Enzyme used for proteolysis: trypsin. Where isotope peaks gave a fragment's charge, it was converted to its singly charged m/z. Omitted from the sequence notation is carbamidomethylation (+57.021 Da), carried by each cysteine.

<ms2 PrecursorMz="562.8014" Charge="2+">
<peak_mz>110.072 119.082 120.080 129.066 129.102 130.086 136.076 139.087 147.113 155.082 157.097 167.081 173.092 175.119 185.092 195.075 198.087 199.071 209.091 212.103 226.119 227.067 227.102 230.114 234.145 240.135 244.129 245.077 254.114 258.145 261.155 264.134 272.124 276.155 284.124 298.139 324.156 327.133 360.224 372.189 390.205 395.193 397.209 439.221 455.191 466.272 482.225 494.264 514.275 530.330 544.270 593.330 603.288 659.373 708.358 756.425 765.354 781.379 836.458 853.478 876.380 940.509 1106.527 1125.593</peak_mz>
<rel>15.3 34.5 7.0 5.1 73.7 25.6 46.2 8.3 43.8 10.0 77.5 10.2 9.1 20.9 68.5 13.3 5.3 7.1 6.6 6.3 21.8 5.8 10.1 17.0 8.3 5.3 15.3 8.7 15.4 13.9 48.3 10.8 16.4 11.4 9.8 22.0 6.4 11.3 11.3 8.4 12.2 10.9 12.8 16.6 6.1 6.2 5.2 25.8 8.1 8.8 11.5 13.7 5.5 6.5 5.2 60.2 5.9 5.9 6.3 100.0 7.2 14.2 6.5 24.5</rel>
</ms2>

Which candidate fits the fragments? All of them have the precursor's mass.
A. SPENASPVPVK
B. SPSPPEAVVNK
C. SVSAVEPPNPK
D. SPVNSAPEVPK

It's B: SPSPPEAVVNK. The counts of b and y ions that match are 3 for A, 10 for B, 1 for C and 3 for D.

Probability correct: 0.99
Matched peaks: 147.113: y1, 261.155: y2, 360.224: y3, 530.330: y5, 659.373: y6, 756.425: y7, 853.478: y8, 940.509: y9, 185.092: b2, 272.124: b3, 129.102: y1-H2O, 130.086: y1-NH3, 836.458: y8-NH3, 167.081: b2-H2O, 254.114: b3-H2O, 157.097: a2, 244.129: a3, 209.091: int. PE-H2O, 227.102: int. PE, 298.139: int. PEA, 324.156: int. PPE, 395.193: int. PPEA, 397.209: int. PEAV, 494.264: int. PPEAV, 593.330: int. PPEAVV